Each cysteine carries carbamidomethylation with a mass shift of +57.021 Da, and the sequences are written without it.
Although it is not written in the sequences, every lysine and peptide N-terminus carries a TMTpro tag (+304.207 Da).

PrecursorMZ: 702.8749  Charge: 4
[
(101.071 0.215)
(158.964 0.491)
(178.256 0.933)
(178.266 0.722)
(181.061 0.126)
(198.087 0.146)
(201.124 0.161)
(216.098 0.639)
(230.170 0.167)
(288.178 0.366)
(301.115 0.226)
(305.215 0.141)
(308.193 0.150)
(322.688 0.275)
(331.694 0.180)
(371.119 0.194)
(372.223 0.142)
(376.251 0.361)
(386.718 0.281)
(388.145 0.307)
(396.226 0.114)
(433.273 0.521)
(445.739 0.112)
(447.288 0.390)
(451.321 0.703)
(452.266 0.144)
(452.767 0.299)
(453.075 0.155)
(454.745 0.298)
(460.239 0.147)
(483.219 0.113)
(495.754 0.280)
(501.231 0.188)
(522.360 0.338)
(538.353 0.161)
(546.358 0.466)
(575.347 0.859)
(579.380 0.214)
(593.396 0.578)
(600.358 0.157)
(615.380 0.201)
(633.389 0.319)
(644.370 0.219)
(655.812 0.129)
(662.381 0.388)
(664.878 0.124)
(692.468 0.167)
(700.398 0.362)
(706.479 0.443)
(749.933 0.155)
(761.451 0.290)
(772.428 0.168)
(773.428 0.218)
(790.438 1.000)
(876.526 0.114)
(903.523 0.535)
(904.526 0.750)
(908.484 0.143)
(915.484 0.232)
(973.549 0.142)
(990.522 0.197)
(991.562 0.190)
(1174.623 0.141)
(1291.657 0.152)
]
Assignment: QISQM(ox)ADDTVAELDQHLAAK
Match probability: 0.99
Modified residues: oxidation on M5; Theoretical neutral mass: 2807.4621 Da; Precursor error: +3.0 ppm; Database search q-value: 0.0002; Organism: Mus musculus; Residues whose order the peaks leave open: D7-T9, L13-H16
Assignments: 451.32 [y1], 593.40 [y3], 433.27 [b1], 546.36 [b2], 706.48 [y4], 700.40 [y10²⁺], 522.36 [y2], 633.39 [b3], 761.45 [b4], 915.48 [y14²⁺], 101.07 [immonium Q], 615.38 [b3-H2O], 600.36 [y8²⁺], 749.93 [y11²⁺], 908.48 [b5], 305.22 [whole tag], 664.88 [y9²⁺]

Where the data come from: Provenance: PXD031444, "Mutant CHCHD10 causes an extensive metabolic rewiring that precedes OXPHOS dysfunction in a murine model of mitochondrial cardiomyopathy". In terms of species, the sample is from Mus musculus. Experimental condition: material: heart. Proteins were proteolysed with trypsin. Run on Orbitrap Fusion Lumos, fragmented with HCD.